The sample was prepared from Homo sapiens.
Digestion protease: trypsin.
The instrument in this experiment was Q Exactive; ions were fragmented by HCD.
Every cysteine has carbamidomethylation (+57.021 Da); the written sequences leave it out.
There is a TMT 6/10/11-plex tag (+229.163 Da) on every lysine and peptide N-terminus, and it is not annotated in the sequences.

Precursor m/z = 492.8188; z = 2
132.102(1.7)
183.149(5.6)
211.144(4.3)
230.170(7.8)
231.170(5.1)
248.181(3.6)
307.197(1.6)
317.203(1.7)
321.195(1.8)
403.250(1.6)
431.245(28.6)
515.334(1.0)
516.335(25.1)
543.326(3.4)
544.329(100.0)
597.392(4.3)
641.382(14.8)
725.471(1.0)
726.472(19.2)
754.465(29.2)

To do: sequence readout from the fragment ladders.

The precursor is at m/z 492.8188, its charge is 2+, and its neutral mass is 983.623 Da.

The b ladder begins at 1.007 (a proton) and is read from the N-terminus:
b1 317.203: +316.196 = S with the terminal +229.16
b(n) 431.245: +114.042 = a gap consistent with N, or G + G
b(n) 544.329: +113.084 = L/I
b(n) 641.382: +97.053 = P
b(n) 754.465: +113.083 = L/I
The whole peptide (MH+ - H2O) lies 212.15 above the last b ion, matching possibly L/I + V (order not shown)

From these steps alone: S[114.042 Da]LPL[212.15 Da]. Read L as L or I.

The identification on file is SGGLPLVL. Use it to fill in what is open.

- GG: calculated 114.043, observed 114.042
- VL: calculated 212.152, observed 212.15
Its calculated mass is 983.622 Da, and the precursor gives 983.623.

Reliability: almost certain, 99%
Annotated peaks: 132.102 = y1 | 231.170 = y2 | 317.203 = b1 | 431.245 = b3 | 544.329 = b4 | 641.382 = b5 | 754.465 = b6 | 403.250 = a3 | 516.335 = a4 | 726.472 = a6 | 183.149 = internal-LP-CO | 211.144 = internal-LP | 230.170 = whole tag